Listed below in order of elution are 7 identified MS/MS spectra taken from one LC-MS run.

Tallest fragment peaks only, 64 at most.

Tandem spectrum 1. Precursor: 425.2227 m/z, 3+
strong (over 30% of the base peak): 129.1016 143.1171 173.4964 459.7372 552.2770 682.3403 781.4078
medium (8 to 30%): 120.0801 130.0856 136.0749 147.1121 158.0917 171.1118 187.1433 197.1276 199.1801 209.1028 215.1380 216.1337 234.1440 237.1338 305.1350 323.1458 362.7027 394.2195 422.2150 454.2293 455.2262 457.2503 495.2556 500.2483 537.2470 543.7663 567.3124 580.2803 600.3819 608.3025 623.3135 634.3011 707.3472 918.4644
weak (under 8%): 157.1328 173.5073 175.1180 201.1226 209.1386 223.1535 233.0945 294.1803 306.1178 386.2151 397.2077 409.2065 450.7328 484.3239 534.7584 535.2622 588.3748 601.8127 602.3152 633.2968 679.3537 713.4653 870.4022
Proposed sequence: AVNAHVDLGYSK, 99%
Share of listed intensity explained: 61% | Cleavages seen: 11 of 11 | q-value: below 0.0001 | Order taken from the database: none
Peaks accounted for: 129.1016 y1-H2O, 130.0856 y1-NH3, 136.0749 imm(Y), 143.1171 a2, 147.1121 y1, 171.1118 b2, 209.1028 AH internal, 209.1386 HV-CO internal, 216.1337 y2-H2O, 234.1440 y2, 237.1338 HV internal, 323.1458 NAH internal, 397.2077 y3, 422.2150 VNAH internal, 450.7328 y8-H2O++, 454.2293 y4, 459.7372 y8++, 495.2556 y9++, 543.7663 y10-NH3++, 552.2770 y10++, 567.3124 y5, 601.8127 y11++, 602.3152 y11++ isotope, 679.3537 a7, 682.3403 y6, 707.3472 b7, 781.4078 y7, 918.4644 y8

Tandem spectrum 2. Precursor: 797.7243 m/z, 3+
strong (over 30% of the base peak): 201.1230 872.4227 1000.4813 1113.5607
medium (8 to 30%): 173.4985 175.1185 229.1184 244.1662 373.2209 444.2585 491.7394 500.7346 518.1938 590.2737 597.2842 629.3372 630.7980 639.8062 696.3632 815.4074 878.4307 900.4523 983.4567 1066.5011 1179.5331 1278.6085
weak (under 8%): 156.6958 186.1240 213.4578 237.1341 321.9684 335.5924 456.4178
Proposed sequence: EEVKEVYMGNVLQGGEGQAPTR, 90%
Share of listed intensity explained: 79% | Cleavages seen: 9 of 21 | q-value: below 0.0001 | Order taken from the database: E1-N10, G15-E16, G17-Q18, P20-T21
Peaks accounted for: 175.1185 y1, 201.1230 EV-CO internal, 229.1184 EV internal, 373.2209 y3, 444.2585 y4, 491.7394 y10-H2O++, 500.7346 y10++, 590.2737 b10++, 597.2842 b5-H2O, 629.3372 y6, 630.7980 b11-H2O++, 639.8062 b11++, 696.3632 b6-H2O, 815.4074 y8, 872.4227 y9, 983.4567 y10-NH3, 1000.4813 y10, 1113.5607 y11, 1179.5331 b10, 1278.6085 b11

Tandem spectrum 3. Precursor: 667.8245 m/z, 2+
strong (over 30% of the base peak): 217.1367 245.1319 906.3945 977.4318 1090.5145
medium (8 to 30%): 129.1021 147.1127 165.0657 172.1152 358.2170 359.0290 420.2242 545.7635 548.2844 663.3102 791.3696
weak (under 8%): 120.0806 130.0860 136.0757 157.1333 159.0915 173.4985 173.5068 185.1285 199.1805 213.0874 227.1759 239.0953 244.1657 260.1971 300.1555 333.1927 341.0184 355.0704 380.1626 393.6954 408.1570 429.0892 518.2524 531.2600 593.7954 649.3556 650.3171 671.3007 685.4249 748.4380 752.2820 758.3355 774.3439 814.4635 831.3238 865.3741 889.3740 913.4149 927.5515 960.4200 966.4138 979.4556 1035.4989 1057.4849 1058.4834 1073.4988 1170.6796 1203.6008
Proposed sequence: MLLADQDQSWK, 99%
Share of listed intensity explained: 76% | Cleavages seen: 10 of 10 | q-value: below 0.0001 | Order taken from the database: none
Peaks accounted for: 129.1021 y1-H2O, 130.0860 y1-NH3, 147.1127 y1, 157.1333 LA-CO internal, 159.0915 imm(W), 185.1285 LA internal, 199.1805 LL-CO internal, 217.1367 a2, 227.1759 LL internal, 245.1319 b2, 300.1555 LAD internal, 333.1927 y2, 358.2170 b3, 420.2242 y3, 531.2600 y4-NH3, 545.7635 y9++, 548.2844 y4, 593.7954 y10-NH3++, 663.3102 y5, 774.3439 y6-NH3, 791.3696 y6, 889.3740 y7-NH3, 906.3945 y7, 977.4318 y8, 1073.4988 y9-NH3, 1090.5145 y9, 1203.6008 y10

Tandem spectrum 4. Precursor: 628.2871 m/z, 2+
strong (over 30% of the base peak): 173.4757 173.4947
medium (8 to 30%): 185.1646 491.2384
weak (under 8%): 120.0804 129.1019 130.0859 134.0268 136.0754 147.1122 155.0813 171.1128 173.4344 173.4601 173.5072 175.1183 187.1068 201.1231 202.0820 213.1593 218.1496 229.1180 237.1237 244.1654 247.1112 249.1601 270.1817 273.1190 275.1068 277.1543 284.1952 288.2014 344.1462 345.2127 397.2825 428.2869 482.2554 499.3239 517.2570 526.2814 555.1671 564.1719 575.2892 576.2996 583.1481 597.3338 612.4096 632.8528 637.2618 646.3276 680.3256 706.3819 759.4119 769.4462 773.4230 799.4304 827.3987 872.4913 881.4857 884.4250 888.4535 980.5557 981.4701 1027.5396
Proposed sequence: C(+58.01)LPGFYGDPTK, 90%
Share of listed intensity explained: 16% | Cleavages seen: 7 of 10 | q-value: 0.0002 | Order taken from the database: C1-L2, G7-D8, P9-T10
Peaks accounted for: 120.0804 imm(F), 129.1019 y1-H2O, 130.0859 y1-NH3, 134.0268 a1, 136.0754 imm(Y), 147.1122 y1, 247.1112 a2, 275.1068 b2, 345.2127 y3, 491.2384 y9++, 517.2570 y5, 680.3256 y6, 827.3987 y7, 884.4250 y8, 981.4701 y9

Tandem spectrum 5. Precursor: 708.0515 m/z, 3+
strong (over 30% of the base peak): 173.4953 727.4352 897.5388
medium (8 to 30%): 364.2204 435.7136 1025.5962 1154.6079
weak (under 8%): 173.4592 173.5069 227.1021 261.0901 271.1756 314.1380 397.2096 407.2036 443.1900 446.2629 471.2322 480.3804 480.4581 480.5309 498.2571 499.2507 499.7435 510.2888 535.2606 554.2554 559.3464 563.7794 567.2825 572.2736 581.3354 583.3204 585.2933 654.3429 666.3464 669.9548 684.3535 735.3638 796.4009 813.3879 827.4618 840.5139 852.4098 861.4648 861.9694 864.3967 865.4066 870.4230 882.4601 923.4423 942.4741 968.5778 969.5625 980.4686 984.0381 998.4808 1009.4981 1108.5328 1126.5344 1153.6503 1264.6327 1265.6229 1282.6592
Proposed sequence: GVPESLASVEGAGAGLPALDLAK, 85% / GVPESLASEVGAGAGLPALDLAK, 5%
Share of listed intensity explained: 48% | Cleavages seen: 9 of 22 | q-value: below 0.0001 | Order taken from the database: G1-A7, S8-E10, G11-A12, P17-A18, D20-K23
Peaks accounted for (first sequence): 227.1021 PE internal, 271.1756 y5-H2O++, 364.2204 y7++, 397.2096 PALD internal, 446.2629 y4, 498.2571 PESLA internal, 510.2888 PALDL internal, 559.3464 y5, 654.3429 b7, 727.4352 y7, 840.5139 y8, 861.4648 y19-H2O++, 861.9694 y19-NH3++, 897.5388 y9, 968.5778 y10, 1025.5962 y11, 1153.6503 y13, 1264.6327 b15-H2O

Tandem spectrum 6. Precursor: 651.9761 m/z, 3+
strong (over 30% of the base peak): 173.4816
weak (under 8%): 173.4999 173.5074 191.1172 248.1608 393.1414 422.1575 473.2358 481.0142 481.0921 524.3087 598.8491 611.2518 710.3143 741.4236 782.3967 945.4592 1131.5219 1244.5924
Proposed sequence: AFYNDVLGEYEEYITK, 90%
Share of listed intensity explained: 17% | Cleavages seen: 7 of 15 | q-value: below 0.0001 | Order taken from the database: A1-D5, G8-E9, Y13-I14, T15-K16
Peaks accounted for: 191.1172 a2, 248.1608 y2, 473.2358 y7++, 524.3087 y4, 611.2518 b5, 710.3143 b6, 782.3967 y6, 945.4592 y7, 1131.5219 y9, 1244.5924 y10

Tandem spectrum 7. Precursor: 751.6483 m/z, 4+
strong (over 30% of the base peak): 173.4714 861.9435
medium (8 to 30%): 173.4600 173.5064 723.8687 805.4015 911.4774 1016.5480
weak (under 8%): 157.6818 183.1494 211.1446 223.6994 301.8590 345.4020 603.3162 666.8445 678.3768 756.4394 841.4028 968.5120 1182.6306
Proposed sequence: FDLGPLLSEPLVLYNQNLSNRPSFNR, 90%
Share of listed intensity explained: 45% | Cleavages seen: 7 of 25 | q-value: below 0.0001 | Order taken from the database: F1-L7, S8-E9, P10-L11, Q16-R26
Peaks accounted for: 183.1494 PL-CO internal, 211.1446 PL internal, 666.8445 y11++, 723.8687 y12++, 756.4394 b7, 805.4015 y13++, 861.9435 y14++, 911.4774 y15++, 1016.5480 y17++

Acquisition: Origin (species): Sus scrofa. The study compares the proteomes of decellularized extracellular matrix (dECM) biomaterials from two porcine tissue sources. Native vocal fold tissue, vocal fold dECM, and a commercial small intestinal submucosa dECM were each analysed in six runs. Recorded for this sample: material: vocal fold; treatment: native (not decellularized). Cleaved with trypsin. The measurements were made on Orbitrap Fusion.